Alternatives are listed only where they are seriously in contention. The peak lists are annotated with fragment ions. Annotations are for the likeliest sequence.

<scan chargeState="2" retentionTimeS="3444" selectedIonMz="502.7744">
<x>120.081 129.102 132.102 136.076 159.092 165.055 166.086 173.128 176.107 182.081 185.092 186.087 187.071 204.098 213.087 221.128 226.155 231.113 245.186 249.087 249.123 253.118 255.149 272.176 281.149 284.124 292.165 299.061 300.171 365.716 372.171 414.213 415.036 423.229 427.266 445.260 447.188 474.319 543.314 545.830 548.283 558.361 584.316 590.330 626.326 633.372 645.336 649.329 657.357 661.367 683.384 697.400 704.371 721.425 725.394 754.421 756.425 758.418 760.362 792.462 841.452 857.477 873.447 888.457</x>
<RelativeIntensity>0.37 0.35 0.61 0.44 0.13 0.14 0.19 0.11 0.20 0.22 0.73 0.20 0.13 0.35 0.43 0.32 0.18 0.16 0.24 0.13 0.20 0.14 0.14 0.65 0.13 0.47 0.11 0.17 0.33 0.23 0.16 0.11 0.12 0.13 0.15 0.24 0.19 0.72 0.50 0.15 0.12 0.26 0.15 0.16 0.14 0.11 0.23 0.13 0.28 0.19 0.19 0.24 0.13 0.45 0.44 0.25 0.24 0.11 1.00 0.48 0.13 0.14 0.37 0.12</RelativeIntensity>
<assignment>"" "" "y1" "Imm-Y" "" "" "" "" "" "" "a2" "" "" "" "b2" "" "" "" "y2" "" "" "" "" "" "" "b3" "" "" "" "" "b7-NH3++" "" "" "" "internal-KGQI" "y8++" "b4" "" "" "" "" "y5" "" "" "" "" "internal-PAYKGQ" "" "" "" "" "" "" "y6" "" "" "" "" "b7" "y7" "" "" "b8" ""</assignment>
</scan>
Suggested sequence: DPAYKGQIL (0.99)
Modifications: none
Molecular formula: C46H73N11O14
Share of listed intensity explained: 39%
Backbone bonds with an ion: 6 of 8
Source protein: Carbamoyl-phosphate synthase [ammonia], mitochondrial (CPS1, P31327)
Protein positions: 86-94
Protein's organism: Homo sapiens
Measured neutral mass: 1003.534 Da
Residues the ladder does not order: K5-Q7

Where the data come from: Taxon: Homo sapiens. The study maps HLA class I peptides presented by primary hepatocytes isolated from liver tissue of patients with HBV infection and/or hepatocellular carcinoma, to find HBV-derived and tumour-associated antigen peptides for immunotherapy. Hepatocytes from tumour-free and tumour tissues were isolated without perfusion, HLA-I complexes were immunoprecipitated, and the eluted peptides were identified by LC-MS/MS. Recorded for this sample: extract: HLA-I bound peptides (immunoprecipitation). A protease was not used on the sample before the peptides were measured. Precursors were fragmented using HCD; instrument: Orbitrap Fusion Lumos.